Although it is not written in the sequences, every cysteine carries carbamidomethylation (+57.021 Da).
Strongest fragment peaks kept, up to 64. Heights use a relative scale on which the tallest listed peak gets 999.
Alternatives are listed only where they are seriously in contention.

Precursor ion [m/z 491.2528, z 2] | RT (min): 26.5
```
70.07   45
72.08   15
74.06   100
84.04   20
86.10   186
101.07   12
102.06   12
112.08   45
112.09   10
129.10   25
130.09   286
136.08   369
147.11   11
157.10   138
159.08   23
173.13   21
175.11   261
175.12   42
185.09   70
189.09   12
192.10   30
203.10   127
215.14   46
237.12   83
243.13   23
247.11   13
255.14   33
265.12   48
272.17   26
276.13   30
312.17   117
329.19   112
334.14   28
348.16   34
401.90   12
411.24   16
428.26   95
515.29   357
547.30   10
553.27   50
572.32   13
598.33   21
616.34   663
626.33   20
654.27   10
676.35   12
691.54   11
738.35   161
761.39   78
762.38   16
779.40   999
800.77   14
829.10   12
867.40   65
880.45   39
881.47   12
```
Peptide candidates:
1. TTYTSVGPR: 0.99
Modifications: none | Molecular formula: C42H68N12O15 | Precursor error: -1.7 ppm | Intensity explained: 77% | Backbone bonds with an ion: 8 of 8 | Neutral mass: 980.491 Da | Residues the ladder does not order: none
Matched peaks: y1 at 175.12, y2 at 272.17, y3 at 329.19, y4 at 428.26, y5 at 515.29, y6 at 616.34, y7 at 779.40, y8 at 880.45, b2 at 203.10, y2-NH3 at 255.14, y3-NH3 at 312.17, y4-NH3 at 411.24, y6-H2O at 598.33, y7-H2O at 761.39, y7-NH3 at 762.38, b2-H2O at 185.09, b3-H2O at 348.16, a1 at 74.06, a2 at 175.11, internal-VG-CO at 129.10, internal-VG at 157.10, internal-TS at 189.09, internal-TY-CO at 237.12, internal-TY-H2O at 247.11, internal-TY at 265.12, immonium P at 70.07, immonium V at 72.08, immonium R-NH3 at 112.09, immonium Y at 136.08

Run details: The sample was prepared from Schistosoma mansoni. Recorded for this sample: material: esophageal fragment of adult worm; time: adult, 45 days after mouse infection. Enzymatic digestion was performed using trypsin. The peptides were measured on Q Exactive HF.